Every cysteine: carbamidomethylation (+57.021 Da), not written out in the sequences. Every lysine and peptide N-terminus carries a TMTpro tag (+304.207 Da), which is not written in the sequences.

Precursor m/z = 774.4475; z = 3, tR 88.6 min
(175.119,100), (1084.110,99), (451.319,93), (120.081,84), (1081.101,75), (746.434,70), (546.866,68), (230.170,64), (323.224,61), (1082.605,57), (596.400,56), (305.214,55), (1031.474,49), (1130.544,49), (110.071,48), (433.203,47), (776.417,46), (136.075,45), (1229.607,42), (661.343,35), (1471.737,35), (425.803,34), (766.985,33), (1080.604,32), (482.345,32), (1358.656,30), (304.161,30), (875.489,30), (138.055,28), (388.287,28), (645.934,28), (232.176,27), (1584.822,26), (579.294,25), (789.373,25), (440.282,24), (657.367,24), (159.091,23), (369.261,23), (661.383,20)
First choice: KILEVVNQIQDEER
Posterior probability: 99%
Other candidates: none
Modifications: only the fixed ones
Calculated mass: 2320.3248 Da
Share of listed intensity explained: 42%
Bond coverage: 10 of 13
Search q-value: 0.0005
Protein: Endonuclease domain-containing 1 protein (ENDOD1, O94919)
Taxon: Homo sapiens
Observed mass: 2320.321 Da
Stretches of unproven order: N7-Q8, I9-D11
Annotation:
y1 175.119
y2 304.161
y3 433.203
y6 789.373
y8 1031.474
y9 1130.544
y10 1229.607
y11 1358.656
y12 1471.737
y13 1584.822
b1++ 369.261
b2++ 425.803
b3++ 482.345
b4++ 546.866
b5++ 596.400
b6++ 645.934
b8++ 766.985
whole tag 305.214

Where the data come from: The sample was sourced from Homo sapiens. The enzyme used for digestion was trypsin. The spectra come from Orbitrap Exploris 480, and fragmentation was by HCD.